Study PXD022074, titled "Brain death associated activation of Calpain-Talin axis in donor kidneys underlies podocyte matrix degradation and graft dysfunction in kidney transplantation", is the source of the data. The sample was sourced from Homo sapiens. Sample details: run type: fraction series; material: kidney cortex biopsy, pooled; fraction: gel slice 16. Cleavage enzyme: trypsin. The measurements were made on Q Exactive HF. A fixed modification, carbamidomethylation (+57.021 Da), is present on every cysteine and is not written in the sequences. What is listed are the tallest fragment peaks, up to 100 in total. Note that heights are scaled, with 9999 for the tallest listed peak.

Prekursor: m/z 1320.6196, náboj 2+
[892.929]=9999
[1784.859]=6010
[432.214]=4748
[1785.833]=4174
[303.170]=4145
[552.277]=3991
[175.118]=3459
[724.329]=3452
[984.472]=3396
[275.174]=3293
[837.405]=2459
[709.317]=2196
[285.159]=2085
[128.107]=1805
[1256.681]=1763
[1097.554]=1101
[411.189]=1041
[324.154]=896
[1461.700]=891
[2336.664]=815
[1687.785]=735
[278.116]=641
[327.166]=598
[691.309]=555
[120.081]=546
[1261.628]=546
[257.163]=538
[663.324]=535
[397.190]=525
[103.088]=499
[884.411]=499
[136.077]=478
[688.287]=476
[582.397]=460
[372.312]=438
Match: [Acetyl]-LFEYGGFPPESNYLFLGDYVDR - 85% or another sequence or form - 15%
PTMs: acetylation on the N-terminus
Calculated mass: 2639.2220 Da
Precursor error: +1.0 ppm
Matched intensity: 89%
Bond coverage: 12 of 21
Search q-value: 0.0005
Precursor neutral mass: 2639.225 Da
Identified fragments: 120.081 imm(F), 128.107 a1, 136.077 imm(Y), 175.118 y1, 275.174 a2, 285.159 b2-18, 303.170 b2, 324.154 PPE internal, 411.189 PPES internal, 432.214 b3, 552.277 y4, 691.309 b6-18, 709.317 b6, 724.329 y6, 837.405 y7, 884.411 y15-17^2, 892.929 y15^2, 984.472 y8, 1097.554 y9, 1461.700 y12, 1687.785 y14, 1784.859 y15, 1785.833 b15-18